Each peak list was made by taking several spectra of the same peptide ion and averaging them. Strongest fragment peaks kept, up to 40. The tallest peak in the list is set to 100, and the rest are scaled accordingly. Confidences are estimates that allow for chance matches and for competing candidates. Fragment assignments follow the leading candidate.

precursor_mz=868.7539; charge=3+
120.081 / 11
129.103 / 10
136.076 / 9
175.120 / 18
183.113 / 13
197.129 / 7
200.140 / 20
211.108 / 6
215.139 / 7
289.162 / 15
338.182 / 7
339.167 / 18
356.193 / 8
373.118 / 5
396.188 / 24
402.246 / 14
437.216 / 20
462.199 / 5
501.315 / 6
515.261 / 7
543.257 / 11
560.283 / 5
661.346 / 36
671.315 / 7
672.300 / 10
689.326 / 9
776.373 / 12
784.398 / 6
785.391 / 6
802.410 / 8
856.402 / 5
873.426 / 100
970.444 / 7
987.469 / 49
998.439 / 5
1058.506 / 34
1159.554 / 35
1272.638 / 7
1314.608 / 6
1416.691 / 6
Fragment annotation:
y7	873.43
y8	987.47
y5	661.35
y10	1159.55
y9	1058.51
b4-NH3	396.19
a2	200.14
y7^2	437.22
y1	175.12
b3-NH3	339.17
y2	289.16
y3	402.25
y6	776.37
b5-NH3	543.26
imm F	120.08
b6-NH3	672.30
b6	689.33
b3	356.19
b7	802.41
b6-H2O	671.32
int(LT)	215.14
y11	1272.64
int(LT-H2O)	197.13
y8-NH3	970.44
b3-H2O	338.18
y13	1416.69
b13-H2O	1314.61
b2-NH3	211.11
y4	501.32
b7-NH3	785.39
b7-H2O	784.40
int(QGFE)	462.20
b5	560.28
int(PDC[Carbamidomethyl])	373.12
y7-NH3	856.40
Suggested sequence: QVQGFEINGNTGSLTANPDC[Carbamidomethyl]VINR
Estimated confidence: 99%
Formula: C108H174N34O39S
Monoisotopic mass: 2603.2398 Da
Residues whose order the peaks leave open: Q1-Q3, G4-F5, N8-T11, G12-S13

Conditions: The sample material stems from Escherichia coli. Tandem mass spectra were obtained by HCD.